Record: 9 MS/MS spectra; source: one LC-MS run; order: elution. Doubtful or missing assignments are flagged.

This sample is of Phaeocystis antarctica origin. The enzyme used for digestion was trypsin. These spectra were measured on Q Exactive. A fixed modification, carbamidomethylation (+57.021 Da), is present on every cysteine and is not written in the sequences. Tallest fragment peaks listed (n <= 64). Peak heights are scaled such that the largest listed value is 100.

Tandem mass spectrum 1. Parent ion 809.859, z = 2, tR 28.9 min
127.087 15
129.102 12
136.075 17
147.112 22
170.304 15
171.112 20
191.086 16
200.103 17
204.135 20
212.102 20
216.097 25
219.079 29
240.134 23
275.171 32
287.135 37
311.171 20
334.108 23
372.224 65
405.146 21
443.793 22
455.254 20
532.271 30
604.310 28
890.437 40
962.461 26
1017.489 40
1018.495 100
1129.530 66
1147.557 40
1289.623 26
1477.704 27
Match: M[+15.9949]ADAYSTGSSLM[+15.9949]PQK
ID confidence: good
Explained intensity: 26%
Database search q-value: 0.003
Peak annotations: 129.10 is y1-H2O+; 136.08 is Y immonium; 147.11 is y1+; 191.09 is a2+; 219.08 is b2+; 275.17 is y2+; 334.11 is b3+; 372.22 is y3+; 405.15 is b4+

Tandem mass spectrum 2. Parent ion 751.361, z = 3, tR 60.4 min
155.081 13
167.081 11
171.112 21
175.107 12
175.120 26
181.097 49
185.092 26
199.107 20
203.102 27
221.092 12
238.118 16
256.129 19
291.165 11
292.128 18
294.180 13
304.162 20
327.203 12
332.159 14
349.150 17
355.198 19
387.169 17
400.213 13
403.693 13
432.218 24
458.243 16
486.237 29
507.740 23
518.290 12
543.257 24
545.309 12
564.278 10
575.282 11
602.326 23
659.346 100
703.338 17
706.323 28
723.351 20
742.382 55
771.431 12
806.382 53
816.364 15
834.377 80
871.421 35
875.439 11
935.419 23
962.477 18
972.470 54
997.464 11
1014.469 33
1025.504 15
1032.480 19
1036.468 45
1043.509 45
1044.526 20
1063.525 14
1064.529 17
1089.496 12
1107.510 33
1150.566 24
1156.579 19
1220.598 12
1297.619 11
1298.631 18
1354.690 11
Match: MPSAVGYQPTLATEM[+15.9949]GGLQER
ID confidence: firm
Explained intensity: 74%
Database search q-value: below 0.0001
Peak annotations: 167.08 is int(PS-H2O); 171.11 is int(AV); 175.12 is y1+; 181.10 is int(PT-H2O); 185.09 is int(PS); 199.11 is int(PT); 221.09 is int(GY); 238.12 is int(PSA-H2O); 256.13 is int(PSA); 292.13 is int(YQ); 304.16 is y2+; 349.15 is int(GYQ); 355.20 is int(PSAV); 387.17 is b4+; 403.69 is y7++; 432.22 is y3+; 458.24 is a5+; 486.24 is b5+; 543.26 is b6+; 545.31 is y4+; 575.28 is int(PSAVGY); 602.33 is y5+; 659.35 is y6+; 706.32 is b7+; 742.38 is y7-CH4SO+; 806.38 is y7+; 816.36 is b8-H2O+; 834.38 is b8+; 871.42 is y8-CH4SO+; 935.42 is y8+; 972.47 is y9-CH4SO+; 1014.47 is b10-H2O+; 1032.48 is b10+; 1036.47 is y9+; 1043.51 is y10-CH4SO+; 1089.50 is y10-H2O+; 1107.51 is y10+; 1220.60 is y11+; 1354.69 is y13-CH4SO+
Looks chimeric with: TTFSTSDLENLSGK [z=2] - 203.10 is b2+; 291.17 is y3+; 518.29 is y5+; 875.44 is y8+; 962.48 is y9+; 1063.53 is y10+; 1297.62 is y12+

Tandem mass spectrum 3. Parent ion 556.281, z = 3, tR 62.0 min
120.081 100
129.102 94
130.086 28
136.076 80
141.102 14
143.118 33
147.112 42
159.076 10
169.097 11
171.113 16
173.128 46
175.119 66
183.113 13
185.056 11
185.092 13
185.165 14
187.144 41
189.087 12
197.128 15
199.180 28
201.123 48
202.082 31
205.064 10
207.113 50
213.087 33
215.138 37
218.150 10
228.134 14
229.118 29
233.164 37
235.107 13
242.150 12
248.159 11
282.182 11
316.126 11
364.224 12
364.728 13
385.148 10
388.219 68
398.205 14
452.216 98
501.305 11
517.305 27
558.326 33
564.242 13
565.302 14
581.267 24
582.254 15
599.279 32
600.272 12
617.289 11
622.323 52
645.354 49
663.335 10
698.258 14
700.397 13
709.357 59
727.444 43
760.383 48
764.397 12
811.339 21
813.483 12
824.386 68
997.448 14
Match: SNNSLTIIDSGIGM[+15.9949]TK
ID confidence: firm
Explained intensity: 43%
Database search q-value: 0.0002
Peak annotations: 129.10 is y1-H2O+; 130.09 is y1-NH3+; 147.11 is y1+; 185.06 is b2-NH3+; 202.08 is b2+; 228.13 is int(GIG); 248.16 is y2+; 316.13 is b3+; 385.15 is b4-H2O+; 388.22 is y4-CH4SO+; 452.22 is y4+; 501.31 is y5-CH4SO+; 558.33 is y6-CH4SO+; 565.30 is y5+; 599.28 is b6-H2O+; 617.29 is b6+; 622.32 is y6+; 645.35 is y7-CH4SO+; 709.36 is y7+; 760.38 is y8-CH4SO+; 824.39 is y8+

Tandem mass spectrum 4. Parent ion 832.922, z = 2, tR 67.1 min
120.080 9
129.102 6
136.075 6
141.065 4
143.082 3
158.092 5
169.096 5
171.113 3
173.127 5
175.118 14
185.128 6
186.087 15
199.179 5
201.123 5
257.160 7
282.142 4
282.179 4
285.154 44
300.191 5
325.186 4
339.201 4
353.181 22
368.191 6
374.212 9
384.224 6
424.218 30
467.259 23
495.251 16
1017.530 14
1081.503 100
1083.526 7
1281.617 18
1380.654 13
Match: NAVVTVPAYFNDAQR
ID confidence: good
Explained intensity: 66%
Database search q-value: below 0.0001
Peak annotations: 120.08 is F immonium; 136.08 is Y immonium; 158.09 is a2+; 169.10 is int(PA); 171.11 is int(AV); 173.13 is int(VT-CO); 175.12 is y1+; 186.09 is b2+; 201.12 is int(VT); 257.16 is a3+; 282.18 is int(VVT-H2O); 285.15 is b3+; 300.19 is int(VVT); 374.21 is y3+; 384.22 is b4+; 467.26 is b5-H2O+; 1081.50 is y9+; 1281.62 is y11+

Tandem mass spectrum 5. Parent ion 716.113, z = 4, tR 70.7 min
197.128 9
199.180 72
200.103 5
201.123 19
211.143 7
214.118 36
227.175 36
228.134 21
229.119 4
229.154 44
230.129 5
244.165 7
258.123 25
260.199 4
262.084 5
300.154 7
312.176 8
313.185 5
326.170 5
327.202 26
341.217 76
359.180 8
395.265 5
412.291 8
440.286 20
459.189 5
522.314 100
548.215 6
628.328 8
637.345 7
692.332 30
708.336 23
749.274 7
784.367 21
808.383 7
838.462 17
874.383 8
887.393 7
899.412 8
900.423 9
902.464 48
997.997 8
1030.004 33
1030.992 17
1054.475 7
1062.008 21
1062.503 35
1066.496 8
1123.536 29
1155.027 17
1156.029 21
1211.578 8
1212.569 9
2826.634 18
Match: IINVIGEPIDERGPIDM[+15.9949]AQM[+15.9949]DPIHR
ID confidence: good
Explained intensity: 62%
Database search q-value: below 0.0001
Peak annotations: 199.18 is a2+; 200.10 is int(AQ); 201.12 is int(ID-CO); 211.14 is int(PI); 214.12 is int(NV); 227.18 is b2+; 228.13 is int(IN); 229.12 is int(ID); 300.15 is int(IGE); 312.18 is y2+; 326.17 is int(PID); 327.20 is int(INV); 341.22 is b3+; 412.29 is a4+; 440.29 is b4+; 522.31 is y4+; 637.35 is y5+; 708.34 is y18+++; 784.37 is y6+; 899.41 is y15++; 1030.00 is y18-CH4SO++; 1062.01 is y18++; 1062.50 is y18++ isotope; 1155.03 is y20++; 1211.58 is y21++

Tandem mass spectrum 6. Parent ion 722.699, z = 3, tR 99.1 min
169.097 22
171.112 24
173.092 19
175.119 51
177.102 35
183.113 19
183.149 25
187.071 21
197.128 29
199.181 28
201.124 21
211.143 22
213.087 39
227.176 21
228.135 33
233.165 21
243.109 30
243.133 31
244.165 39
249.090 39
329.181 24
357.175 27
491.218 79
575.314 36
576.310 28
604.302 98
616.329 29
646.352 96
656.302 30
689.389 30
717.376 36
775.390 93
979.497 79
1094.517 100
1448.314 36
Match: TM[+15.9949]LELLNQLDGFEASNNIK
ID confidence: firm
Explained intensity: 64%
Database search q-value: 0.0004
Peak annotations: 199.18 is int(LL-CO); 227.18 is int(LL); 228.14 is int(LN); 243.11 is int(NQ); 243.13 is int(LE); 249.09 is b2+; 357.18 is int(QLD); 491.22 is b4+; 575.31 is y5+; 576.31 is a5+; 604.30 is b5+; 646.35 is y6+; 689.39 is a6+; 717.38 is b6+; 775.39 is y7+; 979.50 is y9+; 1094.52 is y10+

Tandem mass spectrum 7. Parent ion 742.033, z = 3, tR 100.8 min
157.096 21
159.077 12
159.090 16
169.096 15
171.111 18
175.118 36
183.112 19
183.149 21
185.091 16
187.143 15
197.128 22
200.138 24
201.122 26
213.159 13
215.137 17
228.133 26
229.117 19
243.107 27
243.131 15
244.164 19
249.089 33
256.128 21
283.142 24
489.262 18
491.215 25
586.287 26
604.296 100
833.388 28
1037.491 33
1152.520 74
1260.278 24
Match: TM[+15.9949]LELLNQLDGFTQDDNIK
ID confidence: good
Explained intensity: 63%
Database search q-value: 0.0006
Peak annotations: 185.09 is b2-CH4SO+; 200.14 is int(LN-CO); 201.12 is int(LD-CO); 215.14 is int(LE-CO); 228.13 is int(LN); 229.12 is int(LD); 243.11 is int(NQ); 243.13 is int(LE); 249.09 is b2+; 489.26 is y4+; 491.22 is b4+; 586.29 is b5-H2O+; 604.30 is b5+; 833.39 is y7+; 1037.49 is y9+; 1152.52 is y10+

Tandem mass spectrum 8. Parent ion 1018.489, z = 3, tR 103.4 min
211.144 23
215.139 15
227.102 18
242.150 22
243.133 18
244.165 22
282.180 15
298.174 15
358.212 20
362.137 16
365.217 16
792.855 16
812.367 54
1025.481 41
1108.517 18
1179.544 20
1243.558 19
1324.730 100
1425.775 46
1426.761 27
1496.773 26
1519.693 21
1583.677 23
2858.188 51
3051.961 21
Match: LQEPIFLVEIQCPENAM[+15.9949]GGVYSCLNR
ID confidence: tentative
Peak annotations: 242.15 is b2+; 358.21 is int(PIF); 812.37 is y6+; 1025.48 is y9+; 1108.52 is y10-CH4SO+; 1243.56 is y11+; 1519.69 is y14-CH4SO+; 1583.68 is y14+

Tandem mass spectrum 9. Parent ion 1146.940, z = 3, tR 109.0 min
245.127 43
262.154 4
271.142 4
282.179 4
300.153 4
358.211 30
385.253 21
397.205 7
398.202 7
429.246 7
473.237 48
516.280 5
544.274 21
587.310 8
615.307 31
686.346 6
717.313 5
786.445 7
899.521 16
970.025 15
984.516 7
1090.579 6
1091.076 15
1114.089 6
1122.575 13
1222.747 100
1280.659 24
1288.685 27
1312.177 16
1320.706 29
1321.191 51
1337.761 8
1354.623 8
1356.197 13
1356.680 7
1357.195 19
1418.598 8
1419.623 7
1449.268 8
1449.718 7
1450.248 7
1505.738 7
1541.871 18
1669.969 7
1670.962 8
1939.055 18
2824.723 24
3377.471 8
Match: AIPFLDAAPALDGTM[+15.9949]PGDKGFDPLLLSNTVPLR
ID confidence: good
Explained intensity: 66%
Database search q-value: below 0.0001
Peak annotations: 282.18 is b3+; 300.15 is int(LDA); 358.21 is int(IPF); 385.25 is y3+; 397.21 is int(PALD); 398.20 is int(PGDK); 429.25 is b4+; 473.24 is int(PFLD); 544.27 is int(PFLDA); 615.31 is int(PFLDAA); 786.45 is y7+; 899.52 is y8+; 970.03 is y18++; 1090.58 is y21-CH4SO++; 1091.08 is y21-CH4SO++ isotope; 1114.09 is y21-NH3++; 1122.58 is y21++; 1222.75 is y11+; 1288.69 is y25-CH4SO++; 1312.18 is y25-NH3++; 1320.71 is y25++; 1337.76 is y12+; 1356.20 is y26++; 1449.27 is y28++; 1541.87 is y14+; 1669.97 is y15+; 1670.96 is y15+ isotope; 1939.06 is y18+